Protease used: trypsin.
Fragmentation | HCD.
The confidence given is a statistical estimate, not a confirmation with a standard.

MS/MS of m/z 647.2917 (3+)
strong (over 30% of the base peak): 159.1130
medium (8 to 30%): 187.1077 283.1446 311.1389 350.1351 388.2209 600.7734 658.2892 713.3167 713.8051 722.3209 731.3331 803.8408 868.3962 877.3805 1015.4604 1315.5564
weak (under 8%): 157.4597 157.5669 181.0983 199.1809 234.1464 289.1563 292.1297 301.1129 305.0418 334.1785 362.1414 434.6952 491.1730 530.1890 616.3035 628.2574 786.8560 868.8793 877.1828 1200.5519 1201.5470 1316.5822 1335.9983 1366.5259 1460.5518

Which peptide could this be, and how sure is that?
{"SVFYQDGQFHDNNPGSK": "near certain"}

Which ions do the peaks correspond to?
a2 = 159.1130, b2 = 187.1077, y2 = 234.1464, internal FY-CO = 283.1446, internal YQ = 292.1297, internal QDG = 301.1129, internal FY = 311.1389, b3 = 334.1785, y4 = 388.2209, y8 2+ = 434.6952, y11 2+ = 600.7734, y6 = 616.3035, y12 2+ = 658.2892, y7-H2O = 713.3167, y13-NH3 2+ = 713.8051, y13 2+ = 722.3209, y7 = 731.3331, y14 2+ = 803.8408, y8 = 868.3962, y15-NH3 2+ = 868.8793, y15 2+ = 877.3805, y9 = 1015.4604, y11 = 1200.5519, y11 isotope = 1201.5470, y12 = 1315.5564

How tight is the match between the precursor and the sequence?
The computed m/z is 647.2905; the error is therefore +1.9 ppm.

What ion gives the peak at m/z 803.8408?
The m/z 803.8408 peak is y14 2+, meaning the last 14 residues (YQDGQFHDNNPGSK), charge 2+.